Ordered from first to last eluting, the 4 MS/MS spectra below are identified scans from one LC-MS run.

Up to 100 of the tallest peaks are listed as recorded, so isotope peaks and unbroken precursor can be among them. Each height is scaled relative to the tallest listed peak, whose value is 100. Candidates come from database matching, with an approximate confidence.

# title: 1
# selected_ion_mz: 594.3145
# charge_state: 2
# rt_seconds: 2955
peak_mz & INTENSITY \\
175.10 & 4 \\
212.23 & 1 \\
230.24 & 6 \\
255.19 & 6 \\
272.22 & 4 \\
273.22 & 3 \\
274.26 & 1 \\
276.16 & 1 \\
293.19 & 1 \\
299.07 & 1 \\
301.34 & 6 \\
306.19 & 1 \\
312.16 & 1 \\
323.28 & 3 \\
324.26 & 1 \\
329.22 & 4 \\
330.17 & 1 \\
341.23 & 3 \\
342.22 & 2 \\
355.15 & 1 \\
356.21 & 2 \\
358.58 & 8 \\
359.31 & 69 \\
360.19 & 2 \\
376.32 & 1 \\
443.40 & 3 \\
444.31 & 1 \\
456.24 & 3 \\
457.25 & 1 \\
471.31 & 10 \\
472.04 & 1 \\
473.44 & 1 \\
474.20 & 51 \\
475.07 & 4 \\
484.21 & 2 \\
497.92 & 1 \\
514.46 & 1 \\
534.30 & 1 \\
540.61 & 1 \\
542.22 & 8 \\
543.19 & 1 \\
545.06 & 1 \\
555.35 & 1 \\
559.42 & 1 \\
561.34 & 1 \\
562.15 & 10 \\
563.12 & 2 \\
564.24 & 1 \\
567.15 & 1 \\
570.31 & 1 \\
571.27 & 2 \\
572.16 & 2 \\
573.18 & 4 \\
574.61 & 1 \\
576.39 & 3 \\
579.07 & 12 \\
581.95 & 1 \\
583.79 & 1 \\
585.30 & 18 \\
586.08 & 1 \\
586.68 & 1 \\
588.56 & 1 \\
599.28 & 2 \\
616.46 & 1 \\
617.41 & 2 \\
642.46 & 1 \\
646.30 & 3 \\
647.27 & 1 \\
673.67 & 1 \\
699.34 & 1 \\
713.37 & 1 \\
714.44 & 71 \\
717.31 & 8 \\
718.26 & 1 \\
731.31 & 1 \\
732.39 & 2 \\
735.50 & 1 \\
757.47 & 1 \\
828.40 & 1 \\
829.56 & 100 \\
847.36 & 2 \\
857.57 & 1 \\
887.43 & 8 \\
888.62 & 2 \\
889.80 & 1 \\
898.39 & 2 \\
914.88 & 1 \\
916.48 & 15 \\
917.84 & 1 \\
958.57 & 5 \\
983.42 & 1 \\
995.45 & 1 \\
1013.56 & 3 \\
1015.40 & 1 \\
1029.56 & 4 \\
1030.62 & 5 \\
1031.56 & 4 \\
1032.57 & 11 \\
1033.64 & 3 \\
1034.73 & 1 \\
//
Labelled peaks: b7 829.56, b6 714.44, y3 or y7++ 359.31, y4 474.20, prec-H2O++ 585.30, b8 916.48, b3 471.31, y7 717.31, y9 887.43, b4 542.22, y2-NH3 255.19, b1 301.34, y2 272.22, y1 175.10, y4 isotope 475.07, a3 443.40, y6 646.30, y4-H2O 456.24, b9 1013.56, b8-H2O 898.39, y9 isotope 888.62, y7 isotope 718.26, b4 isotope 543.19, y6 isotope 647.27
Candidates, best first: {"[TMT6plex]-AGLAGDDSPR": "99%"}
Chemical formula: C46[13C]4H83N14[15N]O18 | Precursor error: -0.0 ppm | Backbone bonds with an ion: 7 of 9 | Residues the ladder does not order: G2-L3, G5-D6

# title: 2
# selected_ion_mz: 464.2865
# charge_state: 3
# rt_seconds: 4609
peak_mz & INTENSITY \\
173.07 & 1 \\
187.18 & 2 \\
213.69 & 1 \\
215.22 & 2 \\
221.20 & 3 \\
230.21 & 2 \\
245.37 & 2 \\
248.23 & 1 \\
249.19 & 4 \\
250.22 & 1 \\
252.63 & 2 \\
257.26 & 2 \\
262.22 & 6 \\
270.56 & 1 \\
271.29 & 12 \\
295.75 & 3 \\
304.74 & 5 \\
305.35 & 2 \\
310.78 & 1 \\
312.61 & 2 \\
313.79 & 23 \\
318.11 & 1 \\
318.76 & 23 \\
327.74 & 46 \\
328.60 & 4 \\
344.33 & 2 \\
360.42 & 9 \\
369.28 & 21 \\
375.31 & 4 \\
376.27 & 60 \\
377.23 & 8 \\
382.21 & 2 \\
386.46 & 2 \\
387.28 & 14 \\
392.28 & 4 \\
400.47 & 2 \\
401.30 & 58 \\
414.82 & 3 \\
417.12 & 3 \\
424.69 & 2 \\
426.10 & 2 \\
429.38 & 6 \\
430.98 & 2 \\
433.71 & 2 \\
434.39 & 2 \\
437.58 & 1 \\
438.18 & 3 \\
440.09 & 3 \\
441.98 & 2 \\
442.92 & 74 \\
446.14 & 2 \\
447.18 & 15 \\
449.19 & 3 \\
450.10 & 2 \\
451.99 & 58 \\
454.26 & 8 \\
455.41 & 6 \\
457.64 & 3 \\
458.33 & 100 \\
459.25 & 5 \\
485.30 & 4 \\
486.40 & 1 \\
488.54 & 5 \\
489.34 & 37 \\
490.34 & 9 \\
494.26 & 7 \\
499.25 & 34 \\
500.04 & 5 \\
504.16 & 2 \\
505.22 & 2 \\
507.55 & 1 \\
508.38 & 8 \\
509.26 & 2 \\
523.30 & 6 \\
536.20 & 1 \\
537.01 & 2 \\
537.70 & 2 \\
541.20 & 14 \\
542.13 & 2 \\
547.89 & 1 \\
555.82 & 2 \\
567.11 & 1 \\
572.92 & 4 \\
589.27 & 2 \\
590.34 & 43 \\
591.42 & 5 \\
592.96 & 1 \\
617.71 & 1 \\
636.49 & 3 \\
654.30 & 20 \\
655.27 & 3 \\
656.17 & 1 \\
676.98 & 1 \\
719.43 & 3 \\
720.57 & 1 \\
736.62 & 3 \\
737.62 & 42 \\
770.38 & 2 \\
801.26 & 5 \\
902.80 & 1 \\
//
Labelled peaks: prec-H2O+++ 458.33, b6-H2O++ 442.92, y1 376.27, b6++ 451.99, b5++ 401.30, b4++ 327.74, y3 590.34, y4 737.62, y2 489.34, b7-H2O++ 499.25, b4-H2O++ 318.76, y4++ 369.28, b4 654.30, b3 541.20, b3++ 271.29, y4-H2O++ 360.42, y2 isotope 490.34, y1 isotope 377.23, b7++ 508.38, b2 454.26, b3-H2O 523.30, y3 isotope 591.42, b4 isotope 655.27, b3 isotope 542.13
Candidates, best first: {"[TMT6plex]-SHSIFTIK[TMT6plex]": "99%"}
Chemical formula: C59[13C]8H109N13[15N]2O16 | Precursor error: -0.7 ppm | Backbone bonds with an ion: 6 of 7 | Residues the ladder does not order: S1-H2

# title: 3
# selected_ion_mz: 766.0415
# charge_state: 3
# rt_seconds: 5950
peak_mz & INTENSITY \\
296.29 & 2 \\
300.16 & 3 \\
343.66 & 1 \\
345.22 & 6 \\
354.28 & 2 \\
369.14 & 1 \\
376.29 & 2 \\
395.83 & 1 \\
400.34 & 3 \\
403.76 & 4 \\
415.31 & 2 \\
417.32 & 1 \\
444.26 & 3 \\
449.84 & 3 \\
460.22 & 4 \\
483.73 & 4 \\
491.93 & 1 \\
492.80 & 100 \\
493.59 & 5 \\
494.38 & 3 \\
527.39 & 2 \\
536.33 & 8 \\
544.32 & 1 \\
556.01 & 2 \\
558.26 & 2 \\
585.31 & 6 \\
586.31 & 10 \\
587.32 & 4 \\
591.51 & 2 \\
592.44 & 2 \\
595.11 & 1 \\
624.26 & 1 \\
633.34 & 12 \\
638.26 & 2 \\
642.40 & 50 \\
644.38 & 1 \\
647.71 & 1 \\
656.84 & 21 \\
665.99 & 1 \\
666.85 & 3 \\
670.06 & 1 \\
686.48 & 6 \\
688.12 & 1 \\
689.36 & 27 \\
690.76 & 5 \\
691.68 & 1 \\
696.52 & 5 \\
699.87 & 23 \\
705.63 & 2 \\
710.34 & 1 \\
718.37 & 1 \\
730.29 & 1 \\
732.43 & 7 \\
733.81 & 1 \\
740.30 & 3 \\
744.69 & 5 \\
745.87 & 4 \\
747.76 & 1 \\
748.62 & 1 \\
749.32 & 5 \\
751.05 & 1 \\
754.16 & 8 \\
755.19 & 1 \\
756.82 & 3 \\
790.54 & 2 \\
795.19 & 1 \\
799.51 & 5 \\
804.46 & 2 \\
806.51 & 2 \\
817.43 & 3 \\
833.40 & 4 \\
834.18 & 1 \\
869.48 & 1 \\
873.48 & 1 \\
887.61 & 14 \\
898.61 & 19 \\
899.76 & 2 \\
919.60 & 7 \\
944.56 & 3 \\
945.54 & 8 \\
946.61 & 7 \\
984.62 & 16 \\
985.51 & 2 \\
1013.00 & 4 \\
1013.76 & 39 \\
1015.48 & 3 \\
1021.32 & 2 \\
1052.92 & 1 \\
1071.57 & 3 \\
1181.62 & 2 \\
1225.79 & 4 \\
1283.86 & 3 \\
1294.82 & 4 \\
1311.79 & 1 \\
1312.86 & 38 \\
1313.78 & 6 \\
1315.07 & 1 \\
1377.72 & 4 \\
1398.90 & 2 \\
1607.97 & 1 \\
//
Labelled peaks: y12++ or b5-H2O 689.36, b15++ 887.61, b4-NH3 633.34, b7 919.60, b12++ 732.43, b6++ 403.76, b7++ 460.22, y7 833.40, y12 1377.72, b11++ 666.85, b9++ 558.26, y10 1181.62
Candidates, best first: {"[TMT6plex]-GPHEGVLPVC[Carbamidomethyl]GMPVDEM[Oxidation]AR": "85%"}
Chemical formula: C94[13C]4H159N26[15N]O30S3 | Precursor error: +0.6 ppm | Backbone bonds with an ion: 6 of 18 | Residues the ladder does not order: G1-V6, P8-V9, C10-G11, P13-D15, E16-R19

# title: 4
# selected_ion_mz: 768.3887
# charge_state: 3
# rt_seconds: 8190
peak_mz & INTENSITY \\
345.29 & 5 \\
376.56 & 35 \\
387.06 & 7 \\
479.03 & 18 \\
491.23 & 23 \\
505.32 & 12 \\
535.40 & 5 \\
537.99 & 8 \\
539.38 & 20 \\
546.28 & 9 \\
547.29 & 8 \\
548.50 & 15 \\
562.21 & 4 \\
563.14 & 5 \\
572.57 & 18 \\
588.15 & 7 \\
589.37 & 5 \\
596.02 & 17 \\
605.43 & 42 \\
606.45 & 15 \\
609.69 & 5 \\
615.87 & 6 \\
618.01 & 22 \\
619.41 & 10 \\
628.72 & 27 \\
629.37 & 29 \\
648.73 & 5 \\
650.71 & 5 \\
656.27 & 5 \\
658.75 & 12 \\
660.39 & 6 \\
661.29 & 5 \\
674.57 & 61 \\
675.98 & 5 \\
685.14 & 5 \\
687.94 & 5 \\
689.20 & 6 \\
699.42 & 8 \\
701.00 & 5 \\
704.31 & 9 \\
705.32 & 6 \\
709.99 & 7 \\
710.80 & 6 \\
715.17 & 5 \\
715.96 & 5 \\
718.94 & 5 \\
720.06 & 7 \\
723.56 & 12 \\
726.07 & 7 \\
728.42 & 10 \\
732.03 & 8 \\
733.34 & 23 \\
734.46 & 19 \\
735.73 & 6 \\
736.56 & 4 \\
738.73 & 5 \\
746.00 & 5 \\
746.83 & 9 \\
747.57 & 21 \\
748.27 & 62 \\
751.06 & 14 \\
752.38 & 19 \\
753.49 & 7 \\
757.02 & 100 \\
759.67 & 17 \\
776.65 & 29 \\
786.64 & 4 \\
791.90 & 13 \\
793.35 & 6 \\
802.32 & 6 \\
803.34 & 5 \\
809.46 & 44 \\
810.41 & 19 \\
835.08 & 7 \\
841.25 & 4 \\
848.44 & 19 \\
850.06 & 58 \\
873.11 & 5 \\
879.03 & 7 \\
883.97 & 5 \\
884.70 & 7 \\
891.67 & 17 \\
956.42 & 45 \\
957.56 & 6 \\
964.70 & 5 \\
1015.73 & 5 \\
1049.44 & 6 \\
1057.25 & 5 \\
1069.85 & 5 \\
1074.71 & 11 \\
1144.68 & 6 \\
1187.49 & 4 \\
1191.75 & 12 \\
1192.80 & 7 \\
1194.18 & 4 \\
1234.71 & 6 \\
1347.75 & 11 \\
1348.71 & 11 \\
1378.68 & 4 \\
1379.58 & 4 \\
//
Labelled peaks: b11++ 748.27, b10++ 674.57, b13++ 850.06, y6 956.42, y5 809.46, y3 605.43, y1 or y4++ 376.56, b12++ 776.65, b5 733.34, y2 491.23, b9++ 618.01, y5 isotope 810.41, b6 848.44, y4 752.38, y6++ 479.03, y3 isotope 606.45, b10 1347.75, b10 isotope 1348.71, b8 1074.71, y10++ 728.42, y4 isotope 753.49, y6 isotope 957.56, b9 1234.71
Candidates, best first: {"[TMT6plex]-VM[Oxidation]LSGDPEC[Carbamidomethyl]IFGFNDK[TMT6plex]": "99%"}
Chemical formula: C96[13C]8H161N21[15N]2O31S2 | Precursor error: +2.7 ppm | Backbone bonds with an ion: 9 of 15 | Residues the ladder does not order: V1-G5, P7-E8, D15-K16

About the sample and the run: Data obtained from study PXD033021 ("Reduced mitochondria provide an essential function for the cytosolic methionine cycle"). Sample: Paratrimastix pyriformis. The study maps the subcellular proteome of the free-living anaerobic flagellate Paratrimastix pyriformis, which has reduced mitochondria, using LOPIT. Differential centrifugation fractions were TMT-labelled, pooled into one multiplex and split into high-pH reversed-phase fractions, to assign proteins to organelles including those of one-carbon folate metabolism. Differential centrifugation fractions (9 pellets plus cytosol); SP3 trypsin digestion; TMT10plex labelling; pooled and high-pH reversed-phase fractionated into 8 fractions; nanoLC on 50 cm EASY-Spray column, Orbitrap Fusion SPS-MS3. Experimental condition: material: cells; tmt channels: differential centrifugation subcellular fractions (LOPIT). Proteolysis was carried out with trypsin. Mass spectrometer: Orbitrap Fusion. Fragmentation method: CID. Fragments were measured at unit resolution, so match them within 0.5 m/z.